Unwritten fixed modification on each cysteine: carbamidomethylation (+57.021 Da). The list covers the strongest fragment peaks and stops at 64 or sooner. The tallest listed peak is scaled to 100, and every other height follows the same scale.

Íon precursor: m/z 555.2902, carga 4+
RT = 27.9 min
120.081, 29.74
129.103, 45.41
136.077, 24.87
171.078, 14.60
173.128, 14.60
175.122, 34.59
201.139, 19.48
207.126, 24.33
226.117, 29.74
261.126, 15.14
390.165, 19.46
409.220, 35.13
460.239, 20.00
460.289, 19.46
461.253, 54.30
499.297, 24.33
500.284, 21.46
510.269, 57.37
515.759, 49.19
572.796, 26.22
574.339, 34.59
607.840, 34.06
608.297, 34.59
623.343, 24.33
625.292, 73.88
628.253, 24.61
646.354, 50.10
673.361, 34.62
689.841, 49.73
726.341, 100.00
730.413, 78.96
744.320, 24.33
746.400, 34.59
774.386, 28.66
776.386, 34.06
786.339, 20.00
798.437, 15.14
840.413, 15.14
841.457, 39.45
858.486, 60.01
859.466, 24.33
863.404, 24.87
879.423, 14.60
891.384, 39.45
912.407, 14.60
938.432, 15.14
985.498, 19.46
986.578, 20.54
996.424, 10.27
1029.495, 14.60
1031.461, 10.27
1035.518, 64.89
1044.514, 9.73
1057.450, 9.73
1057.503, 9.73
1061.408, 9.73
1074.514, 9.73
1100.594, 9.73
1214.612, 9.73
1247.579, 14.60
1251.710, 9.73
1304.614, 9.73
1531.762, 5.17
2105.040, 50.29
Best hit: ISGGNDKQGFPMKQGVLTQGR (0.90)
Modifications: none | Molecular formula: C94H156N30O30S | Precursor mass error: -0.3 ppm | Residues whose order the peaks leave open: G3-F10, P11-M12, G15-V16, T18-G20
Ions assigned:
120.081, 29.74 immonium F
129.103, 45.41 ?
136.077, 24.87 ?
171.078, 14.60 ?
173.128, 14.60 a2
175.122, 34.59 y1
201.139, 19.48 ?
207.126, 24.33 ?
226.117, 29.74 ?
261.126, 15.14 ?
390.165, 19.46 ?
409.220, 35.13 ?
460.239, 20.00 ?
460.289, 19.46 ?
461.253, 54.30 y4
499.297, 24.33 ?
500.284, 21.46 ?
510.269, 57.37 ?
515.759, 49.19 ?
572.796, 26.22 ?
574.339, 34.59 y5
607.840, 34.06 y11^2+
608.297, 34.59 ?
623.343, 24.33 ?
625.292, 73.88 ?
628.253, 24.61 ?
646.354, 50.10 ?
673.361, 34.62 y19^3+
689.841, 49.73 ?
726.341, 100.00 ?
730.413, 78.96 y7
744.320, 24.33 ?
746.400, 34.59 ?
774.386, 28.66 ?
776.386, 34.06 ?
786.339, 20.00 ?
798.437, 15.14 ?
840.413, 15.14 ?
841.457, 39.45 y8-17
858.486, 60.01 y8
859.466, 24.33 ?
863.404, 24.87 ?
879.423, 14.60 ?
891.384, 39.45 ?
912.407, 14.60 ?
938.432, 15.14 ?
985.498, 19.46 b19-17^2+
986.578, 20.54 y9
996.424, 10.27 ?
1029.495, 14.60 ?
1031.461, 10.27 ?
1035.518, 64.89 ?
1044.514, 9.73 y20-17^2+
1057.450, 9.73 ?
1057.503, 9.73 ?
1061.408, 9.73 ?
1074.514, 9.73 ?
1100.594, 9.73 y10-17
1214.612, 9.73 ?
1247.579, 14.60 ?
1251.710, 9.73 ?
1304.614, 9.73 ?
1531.762, 5.17 ?
2105.040, 50.29 y20

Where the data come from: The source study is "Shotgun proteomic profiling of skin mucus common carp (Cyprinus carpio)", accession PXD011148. The sample under study is from Cyprinus carpio. Recorded for this sample: material: skin mucus; treatment: Ichthyophthirius multifiliis exposure by cohabitation; time: 9 days post-exposure; group: exposed 9 days. The peptides come from proteins digested with trypsin. Spectra from TripleTOF 5600.